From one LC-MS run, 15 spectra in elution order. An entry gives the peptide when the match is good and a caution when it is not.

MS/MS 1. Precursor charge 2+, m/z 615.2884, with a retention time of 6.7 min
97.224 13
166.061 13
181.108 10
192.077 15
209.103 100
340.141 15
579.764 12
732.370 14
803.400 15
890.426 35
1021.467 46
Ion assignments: y8 732.370, y9 +A 803.400, y10 +S 890.426, y11 +M 1021.467, y12²⁺ +H 579.764, b2 +AH 209.103, b3 +M 340.141, a2 181.108
Top candidate: AHMSAGASPSASR (strong)

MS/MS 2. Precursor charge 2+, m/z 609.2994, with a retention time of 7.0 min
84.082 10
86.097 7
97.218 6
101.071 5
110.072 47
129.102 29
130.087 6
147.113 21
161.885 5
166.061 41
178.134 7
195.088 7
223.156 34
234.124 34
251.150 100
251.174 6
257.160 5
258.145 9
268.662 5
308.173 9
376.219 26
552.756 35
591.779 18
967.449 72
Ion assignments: y1 +K 147.113, y3 +TQ 376.219, y9 967.449, y10²⁺ +H 552.756, b2 +LH 251.150, b3 +G 308.173, y1-H2O 129.102, y1-NH3 130.087, y2-H2O 257.160, y2-NH3 258.145, a2 223.156, internal HG 195.088, Imm-K-NH3 84.082, Imm-L/I 86.097, Imm-Q 101.071, Imm-H 110.072
Top candidate: LHGGYAQDTQK (very strong)

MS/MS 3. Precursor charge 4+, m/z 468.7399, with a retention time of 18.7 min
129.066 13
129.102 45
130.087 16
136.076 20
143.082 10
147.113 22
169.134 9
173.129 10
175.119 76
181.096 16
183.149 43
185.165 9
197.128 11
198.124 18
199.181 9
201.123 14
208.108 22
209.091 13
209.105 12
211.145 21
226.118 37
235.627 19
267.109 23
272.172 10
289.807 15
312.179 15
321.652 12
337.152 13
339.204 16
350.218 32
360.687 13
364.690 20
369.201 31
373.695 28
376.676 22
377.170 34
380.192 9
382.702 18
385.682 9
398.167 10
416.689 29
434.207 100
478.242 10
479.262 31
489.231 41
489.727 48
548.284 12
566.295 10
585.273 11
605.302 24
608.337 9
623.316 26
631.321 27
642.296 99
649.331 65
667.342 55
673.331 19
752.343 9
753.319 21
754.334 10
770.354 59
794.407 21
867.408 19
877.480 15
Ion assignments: y1 +R 175.119, y2 +H 312.179, y3 +G 369.201, y4²⁺ +T 235.627, y5 +D 585.273, y6 +G 642.296, y6²⁺ 321.652, y7 +Q 770.354, y7²⁺ 385.682, y8 +P 867.408, y8²⁺ 434.207, y8³⁺ 289.807, b3 +VIH 350.218, b4 +E 479.262, b5 +S 566.295, b6 +T 667.342, b7²⁺ +P 382.702, b8 +I 877.480, y7-H2O 752.343, y7-H2O²⁺ 376.676, y7-NH3²⁺ 377.170, y9-H2O²⁺ 489.231, y9-NH3²⁺ 489.727, b5-H2O 548.284, b6-H2O 649.331, b7-H2O²⁺ 373.695, a2 185.165, internal PI-CO 183.149, internal QP-CO 198.124, internal PI 211.145, internal QP 226.118, internal HE 267.109, internal PIQ 339.204, internal IHE 380.192, internal PQGD 398.167
Top candidate: VIHESTPIQPQGDTGHR (very strong)

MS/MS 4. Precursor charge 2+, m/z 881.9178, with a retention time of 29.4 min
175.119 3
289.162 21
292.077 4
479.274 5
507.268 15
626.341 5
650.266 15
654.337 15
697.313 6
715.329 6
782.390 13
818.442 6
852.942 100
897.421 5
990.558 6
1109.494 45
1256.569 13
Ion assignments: y1 +R 175.119, y2 +N 289.162, y6 782.390, y7 +D 897.421, y9 +PD 1109.494, y10 +F 1256.569, y11²⁺ +H 697.313, b6 507.268, b7 +F 654.337, a6 479.274, a7 626.341
Top candidate: AVGAAHFPDDHQLDNR (strong)

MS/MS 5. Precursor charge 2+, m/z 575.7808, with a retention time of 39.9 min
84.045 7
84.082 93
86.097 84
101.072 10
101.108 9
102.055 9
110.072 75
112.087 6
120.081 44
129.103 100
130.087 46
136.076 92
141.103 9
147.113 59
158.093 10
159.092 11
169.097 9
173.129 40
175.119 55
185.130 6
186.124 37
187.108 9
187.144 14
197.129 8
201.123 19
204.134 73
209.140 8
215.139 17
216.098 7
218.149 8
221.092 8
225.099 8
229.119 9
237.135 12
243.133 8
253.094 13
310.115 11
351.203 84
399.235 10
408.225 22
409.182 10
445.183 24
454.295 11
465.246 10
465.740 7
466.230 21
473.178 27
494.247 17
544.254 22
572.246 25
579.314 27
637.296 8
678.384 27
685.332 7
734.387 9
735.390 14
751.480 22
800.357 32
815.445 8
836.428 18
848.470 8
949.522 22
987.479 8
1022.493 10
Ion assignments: y1 +K 147.113, y2 +G 204.134, y3 +F 351.203, y4 +D 466.230, y5 +L 579.314, y6 +V 678.384, y7 +H 815.445, y7²⁺ 408.225, y8²⁺ +D 465.740, y9²⁺ +G 494.247, b2 +YG 221.092, b4 +DH 473.178, b5 +V 572.246, b6 +L 685.332, b7 +D 800.357, y1-H2O 129.103, y1-NH3 130.087, y2-H2O 186.124, y2-NH3 187.108, a4 445.183, a5 544.254, internal LD-CO 201.123, internal HV-CO 209.140, internal DH-CO 225.099, internal LD 229.119, internal HV 237.135, internal DH 253.094, internal GDH 310.115, internal GDHV 409.182, internal DHVL 465.246, Imm-K-NH3 84.082, Imm-L/I 86.097, Imm-K 101.108, Imm-H 110.072, Imm-F 120.081, Imm-Y 136.076
Top candidate: YGDHVLDFGK (very strong)

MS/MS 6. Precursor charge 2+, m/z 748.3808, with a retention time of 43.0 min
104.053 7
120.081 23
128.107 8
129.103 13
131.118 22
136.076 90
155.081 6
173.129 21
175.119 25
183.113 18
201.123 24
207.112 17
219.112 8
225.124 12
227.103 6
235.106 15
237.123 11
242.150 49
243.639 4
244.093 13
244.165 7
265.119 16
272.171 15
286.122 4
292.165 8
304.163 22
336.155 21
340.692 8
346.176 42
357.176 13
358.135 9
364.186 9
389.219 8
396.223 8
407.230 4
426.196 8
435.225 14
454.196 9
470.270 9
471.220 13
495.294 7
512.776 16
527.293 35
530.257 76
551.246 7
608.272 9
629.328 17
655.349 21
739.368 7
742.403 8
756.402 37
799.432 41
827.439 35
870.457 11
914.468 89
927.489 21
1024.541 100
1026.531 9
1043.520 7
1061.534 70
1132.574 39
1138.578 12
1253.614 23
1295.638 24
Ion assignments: y1 +R 175.119, y2 +P 272.171, y4 +PT 470.270, y5 +G 527.293, y6 +Q 655.349, y7 +T 756.402, y8 +A 827.439, y9 +S 914.468, y10 +F 1061.534, y11 +A 1132.574, y12 +Y 1295.638, b2 +VT 201.123, b3 +Y 364.186, b4 +A 435.225, y10-H2O 1043.520, b2-H2O 183.113, b3-H2O 346.176, a2 173.129, a4 407.230, prec-H2O²⁺ 739.368, internal GP 155.081, internal YA-CO 207.112, internal AF 219.112, internal YA 235.106, internal TY-CO 237.123, internal TY 265.119, internal TYA 336.155, Imm-F 120.081, Imm-Y 136.076
Top candidate: VTYAFSATQGPTPR (very strong)

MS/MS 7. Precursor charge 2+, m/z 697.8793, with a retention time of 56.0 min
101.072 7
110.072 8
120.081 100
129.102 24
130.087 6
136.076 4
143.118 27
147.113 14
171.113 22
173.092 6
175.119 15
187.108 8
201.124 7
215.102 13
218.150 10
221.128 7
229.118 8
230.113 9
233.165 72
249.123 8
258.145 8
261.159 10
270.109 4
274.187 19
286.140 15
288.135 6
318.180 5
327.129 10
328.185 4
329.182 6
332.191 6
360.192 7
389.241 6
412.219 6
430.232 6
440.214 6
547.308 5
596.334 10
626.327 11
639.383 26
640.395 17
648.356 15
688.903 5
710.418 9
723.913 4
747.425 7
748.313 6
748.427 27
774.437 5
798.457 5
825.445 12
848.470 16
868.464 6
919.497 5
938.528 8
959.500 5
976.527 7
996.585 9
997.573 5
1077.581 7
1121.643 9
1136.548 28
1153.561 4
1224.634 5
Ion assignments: y1 +K 147.113, y2 +A 218.150, y5 +SLE 547.308, y6 +T 648.356, y7 +V 747.425, y8 +T 848.470, y9 +Q 976.527, y10 +T 1077.581, b2 +AV 171.113, b3 +F 318.180, y1-H2O 129.102, y1-NH3 130.087, y2-NH3 201.124, y3-H2O 329.182, y9-NH3 959.500, a2 143.118, internal TQTV 430.232, Imm-Q 101.072, Imm-F 120.081
Top candidate: AVFTQTVTSLEAK (very strong)

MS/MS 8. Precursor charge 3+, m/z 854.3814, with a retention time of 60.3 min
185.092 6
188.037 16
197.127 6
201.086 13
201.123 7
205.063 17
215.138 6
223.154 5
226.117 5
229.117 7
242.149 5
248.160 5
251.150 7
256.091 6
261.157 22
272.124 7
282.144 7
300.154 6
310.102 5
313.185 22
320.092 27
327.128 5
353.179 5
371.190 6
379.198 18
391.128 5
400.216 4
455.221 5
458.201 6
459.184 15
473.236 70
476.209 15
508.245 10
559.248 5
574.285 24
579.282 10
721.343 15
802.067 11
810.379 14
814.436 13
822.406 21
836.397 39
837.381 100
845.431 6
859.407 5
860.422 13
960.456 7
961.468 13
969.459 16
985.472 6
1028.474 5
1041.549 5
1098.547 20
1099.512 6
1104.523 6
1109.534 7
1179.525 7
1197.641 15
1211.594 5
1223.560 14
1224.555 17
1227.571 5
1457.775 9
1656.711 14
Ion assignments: y2 +NK 261.157, y4 +PD 473.236, y5 +T 574.285, y6 +F 721.343, y7 +T 822.406, y8 +F 969.459, y10 +EE 1227.571, y19²⁺ 1028.474, b2 +GM[+15.9949] 205.063, b3 +D 320.092, b4 +A 391.128, y4-H2O 455.221, b3-CH4SO 256.091, b4-CH4SO 327.128, internal SPS 272.124, internal PSK 313.185, internal PFGGAE 559.248
Top candidate: GM[+15.9949]DADSPSKPFGGAEEFTFTPDNK (strong)

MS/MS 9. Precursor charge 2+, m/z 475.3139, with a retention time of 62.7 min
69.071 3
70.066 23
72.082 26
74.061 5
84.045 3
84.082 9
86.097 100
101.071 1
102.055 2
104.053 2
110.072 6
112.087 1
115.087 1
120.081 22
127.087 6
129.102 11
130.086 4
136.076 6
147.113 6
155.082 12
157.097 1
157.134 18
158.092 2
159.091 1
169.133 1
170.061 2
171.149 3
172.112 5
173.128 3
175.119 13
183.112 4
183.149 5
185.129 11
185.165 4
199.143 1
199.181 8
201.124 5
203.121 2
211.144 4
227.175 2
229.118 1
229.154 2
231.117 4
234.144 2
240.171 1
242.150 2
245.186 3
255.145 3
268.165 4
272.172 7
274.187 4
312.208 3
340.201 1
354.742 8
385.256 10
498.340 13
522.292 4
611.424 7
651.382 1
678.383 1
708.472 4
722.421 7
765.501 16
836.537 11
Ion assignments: y1 +R 175.119, y2 +P 272.172, y3 +L 385.256, y4 +L 498.340, y5 +L 611.424, y6 +P 708.472, y6²⁺ 354.742, y7 +G 765.501, y8 +A 836.537, b2 +IA 185.129, b3 +G 242.150, y1-NH3 158.092, y2-NH3 255.145, a2 157.134, internal GP-CO 127.087, internal GP 155.082, internal PL-CO 183.149, internal LL-CO 199.181, internal PL 211.144, internal LL 227.175, internal GPL 268.165, Imm-P 70.066, Imm-L/I 86.097, Imm-R-NH3 112.087
Top candidate: IAGPLLLPR (very strong)

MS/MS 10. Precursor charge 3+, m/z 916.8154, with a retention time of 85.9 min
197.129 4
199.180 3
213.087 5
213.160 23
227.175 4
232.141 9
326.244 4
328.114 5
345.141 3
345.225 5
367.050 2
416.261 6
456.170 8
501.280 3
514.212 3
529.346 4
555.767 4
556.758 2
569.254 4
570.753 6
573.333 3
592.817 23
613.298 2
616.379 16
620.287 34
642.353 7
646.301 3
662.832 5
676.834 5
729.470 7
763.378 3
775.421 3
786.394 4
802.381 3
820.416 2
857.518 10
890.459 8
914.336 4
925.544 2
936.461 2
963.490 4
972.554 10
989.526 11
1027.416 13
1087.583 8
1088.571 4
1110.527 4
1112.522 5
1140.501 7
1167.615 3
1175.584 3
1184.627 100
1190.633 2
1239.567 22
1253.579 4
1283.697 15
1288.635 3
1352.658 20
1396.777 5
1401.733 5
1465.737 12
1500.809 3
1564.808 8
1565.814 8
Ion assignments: y2 +GR 232.141, y3 +I 345.225, y4 +A 416.261, y5 +L 529.346, y6 +S 616.379, y7 +L 729.470, y8 +Q 857.518, y9 +D 972.554, y10 +D 1087.583, y11 +P 1184.627, y11²⁺ 592.817, y12 +V 1283.697, y12²⁺ 642.353, y13 +I 1396.777, b2 +VI 213.160, b3 +I 326.244, b9 963.490, b10 +M[+15.9949] 1110.527, b10²⁺ 555.767, b11 +E 1239.567, b11²⁺ 620.287, b12 +L 1352.658, b12²⁺ 676.834, b13 +I 1465.737, b14 +V 1564.808, b13-CH4SO 1401.733, b14-CH4SO 1500.809, internal VP 197.129, internal II-CO 199.180, internal PD 213.087, internal II 227.175, internal PDD 328.114, internal PDDQ 456.170, internal PDDQL 569.254, b14 iso1 1565.814
Top candidate: VIIDEANHAM[+15.9949]ELIVPDDQLSLAIGR (very strong)

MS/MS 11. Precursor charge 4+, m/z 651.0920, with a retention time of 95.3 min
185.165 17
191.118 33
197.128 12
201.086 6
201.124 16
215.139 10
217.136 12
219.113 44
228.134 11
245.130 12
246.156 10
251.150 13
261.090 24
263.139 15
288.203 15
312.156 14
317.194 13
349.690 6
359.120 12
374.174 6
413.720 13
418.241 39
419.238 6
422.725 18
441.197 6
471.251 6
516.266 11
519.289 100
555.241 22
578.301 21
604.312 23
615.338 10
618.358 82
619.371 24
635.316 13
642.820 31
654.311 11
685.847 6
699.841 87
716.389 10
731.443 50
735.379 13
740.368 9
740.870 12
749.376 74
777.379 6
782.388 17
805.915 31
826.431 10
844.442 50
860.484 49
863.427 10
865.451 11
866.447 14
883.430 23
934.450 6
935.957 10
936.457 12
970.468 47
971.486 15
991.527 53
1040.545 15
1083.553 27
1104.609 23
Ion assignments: y2 +AR 246.156, y3 +A 317.194, y4 +T 418.241, y5 +T 519.289, y6 +V 618.358, y7 +L 731.443, y8 +E 860.484, y9 +M 991.527, y10 +L 1104.609, b2 +HL 251.150, b4 +HQ 516.266, b5 +V 615.338, b6 +T 716.389, b7 +Q 844.442, b7²⁺ 422.725, b8²⁺ +P 471.251, b10²⁺ +VD 578.301, b11²⁺ +E 642.820, b12²⁺ +N 699.841, b13²⁺ +V 749.376, b14²⁺ +L 805.915, b16²⁺ +ME 935.957, b6-H2O²⁺ 349.690, b7-H2O 826.431, b7-H2O²⁺ 413.720, b13-H2O²⁺ 740.368, b13-NH3²⁺ 740.870, b19-H2O²⁺ 1083.553, internal PV 197.128, internal VT 201.124, internal LM-CO 217.136, internal QV 228.134, internal LM 245.130, internal ME 261.090, internal PVD 312.156, internal DEN 359.120, internal LME 374.174, internal PVDE 441.197, internal PVDEN 555.241, internal PVDENV 654.311, b16²⁺ iso1 936.457
Top candidate: HLHQVTQPVDENVLMELVTTAAR (very strong)

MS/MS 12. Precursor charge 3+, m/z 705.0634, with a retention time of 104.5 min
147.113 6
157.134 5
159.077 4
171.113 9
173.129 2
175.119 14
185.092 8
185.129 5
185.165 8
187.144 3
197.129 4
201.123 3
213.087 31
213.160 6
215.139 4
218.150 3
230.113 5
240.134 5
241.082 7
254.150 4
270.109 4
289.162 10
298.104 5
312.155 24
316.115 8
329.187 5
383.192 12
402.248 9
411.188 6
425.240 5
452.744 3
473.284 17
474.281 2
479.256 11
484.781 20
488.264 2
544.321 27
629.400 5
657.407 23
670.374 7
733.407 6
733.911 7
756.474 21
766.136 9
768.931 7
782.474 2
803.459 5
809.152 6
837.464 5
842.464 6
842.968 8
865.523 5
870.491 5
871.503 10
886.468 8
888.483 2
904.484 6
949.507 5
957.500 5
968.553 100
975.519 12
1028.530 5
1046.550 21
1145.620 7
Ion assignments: y1 +R 175.119, y3 +GG 289.162, y4 +L 402.248, y5 +A 473.284, y6 +A 544.321, y7 +L 657.407, y8 +V 756.474, y9 +D 871.503, y10 +P 968.553, y10²⁺ 484.781, b2 +AV 171.113, b6 670.374, b8 +FS 904.484, b8²⁺ 452.744, b9 +A 975.519, b9²⁺ 488.264, b10 +A 1046.550, b11 +V 1145.620, b8-H2O 886.468, b9-H2O 957.500, b9-H2O²⁺ 479.256, b10-H2O 1028.530, internal LA-CO 157.134, internal SA 159.077, internal PD-CO 185.092, internal LA 185.129, internal VL-CO 185.165, internal VP 197.129, internal PD 213.087, internal VL 213.160, internal SAA 230.113, internal VPD 312.155, internal AVPD 383.192, internal PDVL 425.240
Top candidate: AVEKLEFSAAVPDVLAALGGR (very strong)

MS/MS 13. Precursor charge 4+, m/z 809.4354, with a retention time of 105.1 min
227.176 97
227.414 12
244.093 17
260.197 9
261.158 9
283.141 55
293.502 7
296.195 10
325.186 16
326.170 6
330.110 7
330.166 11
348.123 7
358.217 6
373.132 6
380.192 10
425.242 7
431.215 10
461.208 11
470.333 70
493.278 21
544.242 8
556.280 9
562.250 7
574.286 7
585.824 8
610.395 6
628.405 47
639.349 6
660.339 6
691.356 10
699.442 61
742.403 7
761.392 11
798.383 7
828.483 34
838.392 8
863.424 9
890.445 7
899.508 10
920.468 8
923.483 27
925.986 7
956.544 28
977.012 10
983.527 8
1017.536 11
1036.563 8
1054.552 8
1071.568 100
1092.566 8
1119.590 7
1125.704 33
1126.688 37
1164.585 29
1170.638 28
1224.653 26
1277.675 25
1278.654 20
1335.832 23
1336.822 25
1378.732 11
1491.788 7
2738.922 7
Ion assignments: y2 +LK 260.197, y4 +PL 470.333, y6 +GT 628.405, y7 +A 699.442, y8 +E 828.483, y10 +GA 956.544, y11 +D 1071.568, y12 +V 1170.638, y12²⁺ 585.824, b2 +LI 227.176, b3 +M 358.217, b5 +SE 574.286, y6-H2O 610.395, y11-NH3 1054.552, y20-NH3²⁺ 1017.536, b5-H2O 556.280, internal DGA 244.093, internal FL 261.158, internal MSE-H2O 330.110, internal SEL 330.166, internal MSE 348.123, internal SELT 431.215, internal IMSE 461.208
Top candidate: LIMSELTPLVSAHHGAFFLVDGAEAGTPLLK (strong)

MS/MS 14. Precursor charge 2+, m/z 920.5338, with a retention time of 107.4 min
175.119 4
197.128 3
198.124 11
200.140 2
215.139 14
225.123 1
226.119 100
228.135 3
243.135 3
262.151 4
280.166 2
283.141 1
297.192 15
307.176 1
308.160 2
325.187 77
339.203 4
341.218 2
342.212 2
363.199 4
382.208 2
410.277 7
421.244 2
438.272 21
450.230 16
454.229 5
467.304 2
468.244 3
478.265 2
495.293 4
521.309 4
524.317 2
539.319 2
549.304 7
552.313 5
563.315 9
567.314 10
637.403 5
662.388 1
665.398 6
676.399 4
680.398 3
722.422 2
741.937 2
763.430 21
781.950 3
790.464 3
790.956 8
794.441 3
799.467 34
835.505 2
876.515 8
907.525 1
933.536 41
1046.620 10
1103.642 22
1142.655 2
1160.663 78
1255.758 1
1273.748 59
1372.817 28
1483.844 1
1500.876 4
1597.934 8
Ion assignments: y1 +R 175.119, y2 +S 262.151, y3 +T 363.199, y4 +S 450.230, y5 +L 563.315, y6 +I 676.399, y7 +S 763.430, y8 +I 876.515, y9 +G 933.536, y10 +L 1046.620, y11 +G 1103.642, y12 +G 1160.663, y13 +L 1273.748, y14 +V 1372.817, y15 +Q 1500.876, y16 +P 1597.934, y16²⁺ 799.467, b2 +EI 243.135, b4 +PQ 468.244, b5 +V 567.314, b6 +L 680.398, b8 +GG 794.441, b9 +L 907.525, y12-H2O 1142.655, y15-NH3 1483.844, y15-H2O²⁺ 741.937, y16-H2O²⁺ 790.464, y16-NH3²⁺ 790.956, b2-H2O 225.123, b5-H2O 549.304, b6-H2O 662.388, a2 215.139, a5 539.319, internal PQ-CO 198.124, internal QV-CO 200.140, internal PQ 226.119, internal QV 228.135, internal PQV 325.187, internal IPQ 339.203, internal QVL 341.218, internal IPQV 438.272, internal PQVLG 495.293, internal PQVLGG 552.313
Top candidate: EIPQVLGGLGISILSTSR (very strong)

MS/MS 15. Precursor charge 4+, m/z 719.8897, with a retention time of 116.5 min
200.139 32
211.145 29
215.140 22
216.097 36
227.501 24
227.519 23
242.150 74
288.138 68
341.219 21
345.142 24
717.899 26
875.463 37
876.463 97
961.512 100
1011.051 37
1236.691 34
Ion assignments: y12 1236.691, y17²⁺ 876.463, y19²⁺ +GL 961.512, y20²⁺ +V 1011.051, b3 +GLA 242.150, b4 +V 341.219
Top candidate: GLAVSTGAAGAVGLGEESIHAELGEVLAGLK (weak)

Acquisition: The biological source of the sample is Myxococcus xanthus DK 1622. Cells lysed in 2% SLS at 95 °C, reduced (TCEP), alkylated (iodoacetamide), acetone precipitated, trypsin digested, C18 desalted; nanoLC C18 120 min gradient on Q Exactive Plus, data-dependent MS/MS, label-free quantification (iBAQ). Recorded for this sample: strain: DK1622 derivative. The peptides come from proteins digested with trypsin.